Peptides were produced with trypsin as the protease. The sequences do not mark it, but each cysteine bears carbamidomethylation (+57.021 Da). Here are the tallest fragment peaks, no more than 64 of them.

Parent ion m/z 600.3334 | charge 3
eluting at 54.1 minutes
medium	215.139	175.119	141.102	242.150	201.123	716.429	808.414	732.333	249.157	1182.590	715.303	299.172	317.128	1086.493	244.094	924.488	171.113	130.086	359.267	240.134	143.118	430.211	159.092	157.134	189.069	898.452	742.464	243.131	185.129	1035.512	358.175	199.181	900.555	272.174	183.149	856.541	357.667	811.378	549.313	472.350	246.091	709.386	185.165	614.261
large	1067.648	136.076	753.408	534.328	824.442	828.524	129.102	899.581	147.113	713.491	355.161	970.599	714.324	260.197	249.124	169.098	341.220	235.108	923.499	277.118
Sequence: MGGALSNTPAADLGAIVIK
ID confidence: 90%
Close rivals: -
PTMs: none
Molecular formula: C78H135N21O25S
Theoretical neutral mass: 1797.9659 Da
Error: +6.9 ppm
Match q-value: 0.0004
Precursor neutral mass: 1797.978 Da
Residues the ladder does not order: M1-G2, S6-T8, L13-A15
Fragment assignments:
| m/z | ion |
|---|---|
| 129.102 | y1-H2O |
| 130.086 | y1-NH3 |
| 147.113 | y1 |
| 189.069 | b2 |
| 240.134 | internal-PAA |
| 242.150 | internal-GAL |
| 246.091 | b3 |
| 260.197 | y2 |
| 299.172 | internal-GGAL |
| 317.128 | b4 |
| 341.220 | internal-GAIV |
| 355.161 | internal-PAAD |
| 359.267 | y3 |
| 430.211 | b5 |
| 472.350 | y4 |
| 534.328 | y11^2 |
| 614.261 | b7-NH3 |
| 713.491 | y7 |
| 714.324 | b8-H2O |
| 715.303 | b8-NH3 |
| 732.333 | b8 |
| 811.378 | b9-H2O |
| 828.524 | y8 |
| 970.599 | y10 |
| 1067.648 | y11 |
| 1086.493 | b12 |